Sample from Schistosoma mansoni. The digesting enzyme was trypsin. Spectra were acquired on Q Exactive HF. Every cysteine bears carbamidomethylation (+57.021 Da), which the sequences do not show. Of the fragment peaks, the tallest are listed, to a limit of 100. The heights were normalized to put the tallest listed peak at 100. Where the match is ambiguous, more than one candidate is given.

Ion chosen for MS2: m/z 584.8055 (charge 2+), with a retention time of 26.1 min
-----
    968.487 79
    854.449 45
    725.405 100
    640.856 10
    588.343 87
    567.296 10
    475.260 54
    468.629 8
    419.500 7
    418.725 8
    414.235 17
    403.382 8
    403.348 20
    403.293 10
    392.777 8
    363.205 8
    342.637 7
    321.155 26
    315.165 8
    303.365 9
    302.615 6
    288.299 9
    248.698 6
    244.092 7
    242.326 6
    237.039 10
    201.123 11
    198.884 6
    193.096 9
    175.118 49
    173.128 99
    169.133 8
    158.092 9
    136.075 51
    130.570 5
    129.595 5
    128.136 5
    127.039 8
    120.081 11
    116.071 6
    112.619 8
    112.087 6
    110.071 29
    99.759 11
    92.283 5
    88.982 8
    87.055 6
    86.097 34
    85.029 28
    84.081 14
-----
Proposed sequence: SINEHLSNVR
Chance of being right: 99%
Elemental formula: C48H81N17O17 | Error: -2.7 ppm | Matched intensity: 65% | Backbone bonds with an ion: 6 of 9 | Neutral mass: 1167.596 Da | Order not shown by the fragments: S1-I2, S7-V9
Ions assigned: y1 (175.118), y4 (475.260), y5 (588.343), y6 (725.405), y6^2+ (363.205), y7 (854.449), y8 (968.487), b2 (201.123), b3 (315.165), y1-NH3 (158.092), y7-H2O^2+ (418.725), a2 (173.128), internal NE (244.092), internal LSNV (414.235), imm L/I (86.097), imm N (87.055), imm H (110.071), imm R-NH3 (112.087)